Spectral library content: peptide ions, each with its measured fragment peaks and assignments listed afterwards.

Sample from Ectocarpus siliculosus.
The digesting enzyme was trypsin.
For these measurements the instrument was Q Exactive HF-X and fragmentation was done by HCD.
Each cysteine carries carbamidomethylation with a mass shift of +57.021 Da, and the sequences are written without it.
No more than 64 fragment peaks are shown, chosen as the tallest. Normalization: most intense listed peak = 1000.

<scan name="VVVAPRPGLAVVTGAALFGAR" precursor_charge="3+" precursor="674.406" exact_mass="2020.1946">
<mz_array>143.118 147.113 159.077 169.133 171.113 171.149 173.129 175.119 199.144 201.123 202.107 216.098 227.065 230.113 244.092 298.212 303.177 428.261 450.246 480.802 530.337 563.331 587.320 601.319 616.349 634.370 635.383 660.851 691.426 703.392 705.403 717.375 753.404 754.401 762.428 824.434 825.436 826.983 840.395 861.534 862.507 863.477 873.498 874.503 912.036 932.623 944.538 945.538 960.598 961.617 962.068 962.552 971.506 972.515 1014.565 1025.533 1026.539 1028.553 1031.677 1059.670 1061.662 1158.741 1173.622 1231.698</mz_array>
<intensity_array>87 77 67 84 86 719 65 247 579 128 99 65 73 81 187 199 100 94 222 107 68 182 109 113 189 236 71 274 86 80 177 80 98 121 721 76 79 339 78 199 404 813 139 175 1000 66 136 163 408 195 68 277 93 111 205 86 138 95 96 391 113 103 64 152</intensity_array>
<assignment>"internal-VA-28" "" "internal-TG" "" "internal-VA" "a(2)" "internal-VT-28" "y(1)" "b(2)" "internal-VT" "" "" "" "internal-TGA" "" "b(3)" "y(3)" "" "y(4)" "b(10)^2" "b(11)^2" "y(5)" "" "" "" "y(6)" "" "" "" "" "y(7)" "" "" "" "y(8)" "" "" "y(17)^2" "" "" "y(18)^2" "y(9)" "" "" "y(19)^2" "" "y(10)-18" "y(10)-18+i" "b(10)" "" "" "" "" "" "" "" "" "" "a(11)" "b(11)" "" "b(12)" "" ""</assignment>
</scan>
Chance of being right: 99%

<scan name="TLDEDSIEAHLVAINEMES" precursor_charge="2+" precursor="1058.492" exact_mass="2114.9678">
<mz_array>169.133 171.112 175.119 187.144 197.128 215.139 217.080 219.115 226.082 228.133 233.095 235.093 243.081 244.092 249.123 261.090 299.171 312.156 314.207 330.167 334.140 348.120 357.178 366.132 375.132 403.161 428.213 435.134 459.212 504.174 574.243 643.262 698.344 714.307 746.291 875.933 1010.438 1025.986 1030.496 1040.491 1041.508 1050.512 1068.492 1069.491 1108.514 1109.515 1111.487 1180.549 1215.569 1224.571 1293.638 1316.623 1317.618 1323.641 1342.661 1388.651 1394.678 1460.680 1507.771 1537.711 1621.799 1622.762 1670.740 1750.851</mz_array>
<intensity_array>439 131 220 793 350 386 553 223 207 208 281 179 134 1000 158 639 176 154 319 301 204 209 246 323 495 307 266 128 149 363 210 145 145 161 147 193 165 144 137 128 144 132 130 178 172 198 469 173 150 601 164 128 175 965 150 168 783 215 682 134 174 198 136 200</intensity_array>
<assignment>"" "internal-VA" "" "a(2)" "b(2)-18" "b(2)" "y(2)-18" "" "internal-NE-18" "internal-IN" "internal-EM-28" "y(2)" "internal-EM-18" "internal-NE" "" "internal-EM" "internal-AIN" "b(3)-18" "" "b(3)" "" "y(3)-18" "internal-INE" "y(3)" "internal-NEM" "" "internal-AINE" "" "b(4)" "internal-NEME" "b(5)" "b(6)-18" "" "" "" "b(16)^2" "" "" "" "" "" "" "" "" "" "" "b(10)" "" "" "b(11)" "" "" "" "b(12)" "" "" "b(13)" "" "b(14)" "" "b(15)" "" "" "b(16)"</assignment>
</scan>
Chance of being right: 99%

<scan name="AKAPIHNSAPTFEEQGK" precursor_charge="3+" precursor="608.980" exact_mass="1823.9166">
<mz_array>129.102 155.118 169.097 171.113 183.113 186.124 199.108 200.139 204.135 215.907 228.134 252.109 253.166 271.177 302.274 314.181 315.166 332.192 348.202 366.710 396.230 401.221 410.227 419.243 423.236 431.748 436.739 443.224 445.744 461.235 468.227 475.216 481.310 533.285 549.278 572.262 590.277 602.303 603.294 604.264 618.367 620.315 621.303 664.299 672.814 673.324 691.352 729.350 732.315 737.347 777.879 804.388 804.888 813.400 819.437 838.392 872.467 890.482 917.427 935.446 1006.485 1093.516 1207.553 1345.606</mz_array>
<intensity_array>1000 60 38 52 50 28 82 268 116 42 126 62 85 117 32 40 56 90 46 55 34 78 67 57 38 56 47 43 69 94 191 29 31 67 39 31 102 64 27 27 40 124 29 44 165 111 104 34 50 177 109 35 60 204 41 151 42 132 52 559 91 82 104 28</intensity_array>
<assignment>"y(1)-18" "" "internal-AP" "internal-PT-28" "b(2)-17" "y(2)-18" "internal-PT" "b(2)" "y(2)" "" "" "internal-HN" "b(3)-18" "b(3)" "" "y(3)-18" "y(3)-17" "y(3)" "internal-PIH" "b(7)^2" "" "b(8)-18^2" "b(8)^2" "internal-APIH" "" "" "b(9)-18^2" "y(4)-18" "b(9)^2" "y(4)" "y(8)^2" "internal-PTFE" "b(5)" "" "internal-PIHNS" "y(5)-18" "y(5)" "" "" "internal-PTFEE" "b(6)" "internal-PIHNSA" "" "y(12)-17^2" "y(12)^2" "" "" "y(13)^2" "internal-PTFEEQ" "y(6)" "y(14)^2" "y(15)-18^2" "y(15)-17^2" "y(15)^2" "b(8)" "y(7)" "b(9)-18" "b(9)" "y(8)-18" "y(8)" "y(9)" "y(10)" "y(11)" ""</assignment>
</scan>
Chance of being right: 99%